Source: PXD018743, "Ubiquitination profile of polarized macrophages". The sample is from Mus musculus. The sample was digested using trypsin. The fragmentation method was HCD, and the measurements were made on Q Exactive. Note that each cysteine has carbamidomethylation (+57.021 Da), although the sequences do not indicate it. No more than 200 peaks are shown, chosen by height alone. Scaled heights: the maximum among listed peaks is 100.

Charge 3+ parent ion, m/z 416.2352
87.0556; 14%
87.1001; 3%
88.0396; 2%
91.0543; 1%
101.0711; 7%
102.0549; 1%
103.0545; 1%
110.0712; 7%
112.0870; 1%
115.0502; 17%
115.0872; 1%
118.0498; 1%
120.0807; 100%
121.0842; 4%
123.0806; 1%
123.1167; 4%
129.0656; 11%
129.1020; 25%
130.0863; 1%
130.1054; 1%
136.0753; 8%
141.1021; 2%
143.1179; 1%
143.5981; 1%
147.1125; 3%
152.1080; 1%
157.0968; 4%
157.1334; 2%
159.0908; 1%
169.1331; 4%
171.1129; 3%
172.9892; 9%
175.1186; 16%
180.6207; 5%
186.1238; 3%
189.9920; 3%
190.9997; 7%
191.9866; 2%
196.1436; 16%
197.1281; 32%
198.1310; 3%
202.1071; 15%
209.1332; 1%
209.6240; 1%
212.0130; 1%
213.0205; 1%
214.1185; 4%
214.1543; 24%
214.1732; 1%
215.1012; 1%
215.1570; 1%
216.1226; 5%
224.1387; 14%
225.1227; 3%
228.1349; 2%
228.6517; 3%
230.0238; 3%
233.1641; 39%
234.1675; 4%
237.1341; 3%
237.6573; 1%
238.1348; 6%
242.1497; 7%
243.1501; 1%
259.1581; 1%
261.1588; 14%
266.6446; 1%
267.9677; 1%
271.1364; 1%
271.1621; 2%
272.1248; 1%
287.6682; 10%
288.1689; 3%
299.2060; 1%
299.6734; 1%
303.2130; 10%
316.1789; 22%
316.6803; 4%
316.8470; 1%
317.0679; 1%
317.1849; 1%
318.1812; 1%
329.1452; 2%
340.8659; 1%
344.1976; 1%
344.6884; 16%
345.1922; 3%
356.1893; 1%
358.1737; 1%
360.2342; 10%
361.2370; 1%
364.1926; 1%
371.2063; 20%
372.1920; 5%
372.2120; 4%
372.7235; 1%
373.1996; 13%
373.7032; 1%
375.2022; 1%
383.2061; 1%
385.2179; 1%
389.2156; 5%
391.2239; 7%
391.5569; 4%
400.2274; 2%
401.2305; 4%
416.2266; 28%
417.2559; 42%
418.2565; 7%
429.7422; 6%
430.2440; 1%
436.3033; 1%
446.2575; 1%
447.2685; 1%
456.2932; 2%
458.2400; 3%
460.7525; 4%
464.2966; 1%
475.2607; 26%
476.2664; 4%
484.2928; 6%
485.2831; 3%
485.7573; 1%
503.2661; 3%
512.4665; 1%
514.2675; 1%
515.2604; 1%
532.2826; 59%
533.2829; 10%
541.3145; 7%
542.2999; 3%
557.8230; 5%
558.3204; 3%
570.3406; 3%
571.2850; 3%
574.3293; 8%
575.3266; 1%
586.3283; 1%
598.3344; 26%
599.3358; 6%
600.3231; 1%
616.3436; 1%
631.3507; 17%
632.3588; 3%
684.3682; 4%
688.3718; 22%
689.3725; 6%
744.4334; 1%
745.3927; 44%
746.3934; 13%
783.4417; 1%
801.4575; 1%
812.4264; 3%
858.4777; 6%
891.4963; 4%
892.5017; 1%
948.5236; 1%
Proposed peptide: QIFLGGVDK[GG]R (confidence 99%)
Elemental formula: C55H91N17O16; Monoisotopic mass: 1245.6830 Da; Matched intensity: 62%; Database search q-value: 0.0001; Source protein: ADP/ATP translocase 2 (Slc25a5, P51881); Protein's organism: Mus musculus; Precursor neutral mass: 1245.684 Da; Residues whose order the peaks leave open: Q1-I2
Peak assignments:
int GG-CO	87.0556
imm(D)	88.0396
a1	101.0711
imm(R-NH3)	112.0870
int GG	115.0502
imm(F)	120.0807
imm(F) iso1	121.0842
int GV-CO	129.1020
int GV-CO iso1	130.1054
int LG-CO	143.1179
int GV	157.0968
int LG	171.1129
y1	175.1186
y2²⁺	209.1332
int GGV	214.1185
a2	214.1543
int VD	215.1012
a2 iso1	215.1570
b2-H2O	224.1387
b2-NH3	225.1227
int LGG	228.1349
int IF-CO	233.1641
int IF-CO iso1	234.1675
b2	242.1497
int IF	261.1588
y3²⁺	266.6446
int GVD	272.1248
y4²⁺	316.1789
y4²⁺ iso1	316.6803
y4²⁺ iso2	317.1849
int FLG	318.1812
int GGVD	329.1452
y5²⁺	344.6884
y5²⁺ iso1	345.1922
int DK[GG]	358.1737
y6-H2O²⁺	364.1926
b3-H2O	371.2063
b3-NH3	372.1920
b3-H2O iso1	372.2120
y6²⁺	373.1996
y6²⁺ iso1	373.7032
int FLGG	375.2022
b3	389.2156
y2-NH3	400.2274
y7²⁺	429.7422
y7²⁺ iso1	430.2440
b4-H2O	484.2928
y3-H2O	514.2675
y3-NH3	515.2604
y3	532.2826
y3 iso1	533.2829
b5-H2O	541.3145
b5-NH3	542.2999
b6-H2O	598.3344
b6-H2O iso1	599.3358
b6	616.3436
y4	631.3507
y4 iso1	632.3588
y5	688.3718
y5 iso1	689.3725
y6	745.3927
y6 iso1	746.3934
b8-H2O	812.4264
y7	858.4777